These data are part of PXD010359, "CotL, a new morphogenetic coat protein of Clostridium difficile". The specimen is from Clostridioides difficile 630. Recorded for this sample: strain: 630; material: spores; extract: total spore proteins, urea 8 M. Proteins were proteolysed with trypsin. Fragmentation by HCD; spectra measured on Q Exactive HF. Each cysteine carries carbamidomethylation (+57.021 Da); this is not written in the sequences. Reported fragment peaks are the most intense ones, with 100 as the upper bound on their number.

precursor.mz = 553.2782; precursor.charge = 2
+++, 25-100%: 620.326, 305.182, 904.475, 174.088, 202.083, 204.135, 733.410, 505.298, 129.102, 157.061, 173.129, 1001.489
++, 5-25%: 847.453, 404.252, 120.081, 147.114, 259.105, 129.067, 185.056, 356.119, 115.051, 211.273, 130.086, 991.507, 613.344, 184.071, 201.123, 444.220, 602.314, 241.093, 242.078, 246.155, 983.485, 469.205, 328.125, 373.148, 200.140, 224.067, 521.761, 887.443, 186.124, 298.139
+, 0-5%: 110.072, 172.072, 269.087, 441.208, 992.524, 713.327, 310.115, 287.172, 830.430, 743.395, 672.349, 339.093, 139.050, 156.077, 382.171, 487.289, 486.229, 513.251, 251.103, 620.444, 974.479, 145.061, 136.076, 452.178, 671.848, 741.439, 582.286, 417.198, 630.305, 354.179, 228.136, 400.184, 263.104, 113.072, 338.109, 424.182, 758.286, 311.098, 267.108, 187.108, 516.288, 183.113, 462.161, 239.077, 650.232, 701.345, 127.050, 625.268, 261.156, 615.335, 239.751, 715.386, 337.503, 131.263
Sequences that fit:
1. NSGNIDTVTGK (secure)
Modified residues: none | Calculated mass: 1104.5411 Da | Precursor error: +0.7 ppm | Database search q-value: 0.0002 | Organism: Clostridioides difficile | Measured neutral mass: 1104.542 Da | Stretches of unproven order: none
Ion assignments:
| m/z | ion |
|---|---|
| 620.326 | y6+ |
| 305.182 | y3+ |
| 904.475 | y9+ |
| 174.088 | a2+ |
| 202.083 | b2+ |
| 204.135 | y2+ |
| 733.410 | y7+ |
| 505.298 | y5+ |
| 129.102 | y1-H2O+ |
| 173.129 | int TV-CO |
| 847.453 | y8+ |
| 404.252 | y4+ |
| 147.114 | y1+ |
| 259.105 | b3+ |
| 185.056 | b2-NH3+ |
| 356.119 | b4-NH3+ |
| 130.086 | y1-NH3+ |
| 991.507 | y10+ |
| 184.071 | b2-H2O+ |
| 201.123 | int TV |
| 602.314 | y6-H2O+ |
| 241.093 | b3-H2O+ |
| 242.078 | b3-NH3+ |
| 469.205 | b5-NH3+ |
| 373.148 | b4+ |
| 200.140 | int NI-CO |
| 887.443 | y9-NH3+ |
| 186.124 | y2-H2O+ |
| 172.072 | int GN |
| 287.172 | y3-H2O+ |
| 830.430 | y8-NH3+ |
| 487.289 | y5-H2O+ |
| 486.229 | b5+ |
| 974.479 | y10-NH3+ |
| 145.061 | int SG |
| 417.198 | int DTVT |
| 228.136 | int NI |
| 400.184 | int GNID |
| 187.108 | y2-NH3+ |
| 183.113 | int TV-H2O |
| 127.050 | int SG-H2O |